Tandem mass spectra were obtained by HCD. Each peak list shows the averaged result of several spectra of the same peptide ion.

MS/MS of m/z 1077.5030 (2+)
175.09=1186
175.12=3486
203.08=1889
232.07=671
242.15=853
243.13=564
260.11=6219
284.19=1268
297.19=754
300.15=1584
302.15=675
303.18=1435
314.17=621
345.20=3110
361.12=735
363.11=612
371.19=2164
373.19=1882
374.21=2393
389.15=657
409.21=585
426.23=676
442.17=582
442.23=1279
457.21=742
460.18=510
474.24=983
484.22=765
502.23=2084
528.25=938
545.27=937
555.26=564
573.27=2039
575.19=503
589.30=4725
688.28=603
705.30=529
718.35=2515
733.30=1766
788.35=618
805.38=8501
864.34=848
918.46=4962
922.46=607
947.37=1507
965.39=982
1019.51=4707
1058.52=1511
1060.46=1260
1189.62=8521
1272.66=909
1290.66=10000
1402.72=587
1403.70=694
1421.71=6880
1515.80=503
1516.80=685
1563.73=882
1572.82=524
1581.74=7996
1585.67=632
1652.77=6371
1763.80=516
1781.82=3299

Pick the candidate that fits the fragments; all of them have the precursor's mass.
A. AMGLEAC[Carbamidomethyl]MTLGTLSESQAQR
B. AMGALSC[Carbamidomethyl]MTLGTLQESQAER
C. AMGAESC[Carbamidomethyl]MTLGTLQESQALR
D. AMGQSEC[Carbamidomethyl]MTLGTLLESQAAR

AMGLEAC[Carbamidomethyl]MTLGTLSESQAQR, candidate A.

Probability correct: 99%
Identified fragments:
y12	1290.66
y11	1189.62
y7	805.38
y14	1581.74
y13	1421.71
b3	260.11
y8	918.46
y5	589.30
y9	1019.51
y1	175.12
y16	1781.82
a4	345.20
y6	718.35
y3	374.21
GLEA internal	371.19
b5	502.23
b6	573.27
b2	203.08
b4	373.19
b7	733.30
GLE internal	300.15
y10-H2O	1058.52
b9-H2O	947.37
y2	303.18
b10-H2O	1060.46
a2	175.09
a5	474.24
b9	965.39
a6	545.27
y12-H2O	1272.66
y14-H2O	1563.73
b8	864.34
b5-H2O	484.22
EAC[Carbamidomethyl] internal	361.12
y13-H2O	1403.70
MGL internal	302.15
AC[Carbamidomethyl] internal	232.07
LEA internal	314.17
y7-NH3	788.35
AC[Carbamidomethyl]M internal	363.11
b6-H2O	555.26
LE internal	243.13
a7	705.30